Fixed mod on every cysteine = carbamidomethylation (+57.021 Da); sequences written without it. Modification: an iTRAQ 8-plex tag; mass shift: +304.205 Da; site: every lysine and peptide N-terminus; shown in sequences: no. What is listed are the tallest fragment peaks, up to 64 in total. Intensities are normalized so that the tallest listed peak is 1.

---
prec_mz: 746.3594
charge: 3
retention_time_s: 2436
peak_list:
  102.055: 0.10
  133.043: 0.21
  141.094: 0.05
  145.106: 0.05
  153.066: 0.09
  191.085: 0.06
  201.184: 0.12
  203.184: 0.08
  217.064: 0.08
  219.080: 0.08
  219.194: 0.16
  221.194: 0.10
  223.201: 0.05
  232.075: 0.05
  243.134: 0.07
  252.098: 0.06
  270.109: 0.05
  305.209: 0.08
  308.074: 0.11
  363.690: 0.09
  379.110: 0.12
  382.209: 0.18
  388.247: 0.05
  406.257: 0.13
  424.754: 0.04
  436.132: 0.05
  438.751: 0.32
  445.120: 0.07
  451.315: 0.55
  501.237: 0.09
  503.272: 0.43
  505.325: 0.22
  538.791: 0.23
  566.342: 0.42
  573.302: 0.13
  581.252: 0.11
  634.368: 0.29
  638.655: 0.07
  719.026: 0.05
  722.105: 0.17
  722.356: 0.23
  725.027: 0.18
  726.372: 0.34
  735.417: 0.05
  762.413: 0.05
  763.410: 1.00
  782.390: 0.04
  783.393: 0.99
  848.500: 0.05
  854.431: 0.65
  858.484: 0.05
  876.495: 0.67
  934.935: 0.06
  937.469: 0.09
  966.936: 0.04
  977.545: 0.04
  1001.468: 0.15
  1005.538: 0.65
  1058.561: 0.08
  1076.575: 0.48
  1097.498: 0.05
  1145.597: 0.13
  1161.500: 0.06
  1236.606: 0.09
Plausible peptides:
#1 TVEEIEACM[Oxidation]AGCDK, 0.99
Mods: oxidation on M9
Elemental formula: C77[13C]14H153N23[15N]2O33S3
Monoisotopic mass: 2236.0635 Da
Precursor mass error: -3.2 ppm
Share of listed intensity explained: 73%
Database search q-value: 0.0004
Observed mass: 2236.056 Da
Residues the ladder does not order: none
Peak assignments:
- immonium E, 102.055
- immonium C(cam), 133.043
- int. M[Oxidation]A-CO, 191.085
- int. M[Oxidation]A, 219.080
- int. AC, 232.075
- int. EI, 243.134
- whole tag, 305.209
- int. CM[Oxidation], 308.074
- y3++, 363.690
- int. ACM[Oxidation], 379.110
- b1, 406.257
- int. CM[Oxidation]AG, 436.132
- y1, 451.315
- y6++, 501.237
- b2, 505.325
- y2, 566.342
- y7++, 581.252
- b3, 634.368
- p-CH4SO+++, 725.027
- y3, 726.372
- a4, 735.417
- b4, 763.410
- y4, 783.393
- a5, 848.500
- y5, 854.431
- b5-H2O, 858.484
- b5, 876.495
- y6-CH4SO, 937.469
- a6, 977.545
- y6, 1001.468
- b6, 1005.538
- b7-H2O, 1058.561
- b7, 1076.575
- y7-CH4SO, 1097.498
- y7, 1161.500
- b8, 1236.606

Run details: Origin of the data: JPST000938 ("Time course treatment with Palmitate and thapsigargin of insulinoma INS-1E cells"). Organism: Rattus rattus. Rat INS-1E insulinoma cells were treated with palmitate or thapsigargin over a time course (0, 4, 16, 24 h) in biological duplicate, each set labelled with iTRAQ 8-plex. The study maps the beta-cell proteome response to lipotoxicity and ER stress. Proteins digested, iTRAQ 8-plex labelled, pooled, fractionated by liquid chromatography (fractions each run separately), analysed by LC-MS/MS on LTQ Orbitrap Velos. Proteolytic enzyme: trypsin. MS2 spectra: HCD, acquired on LTQ Orbitrap Velos.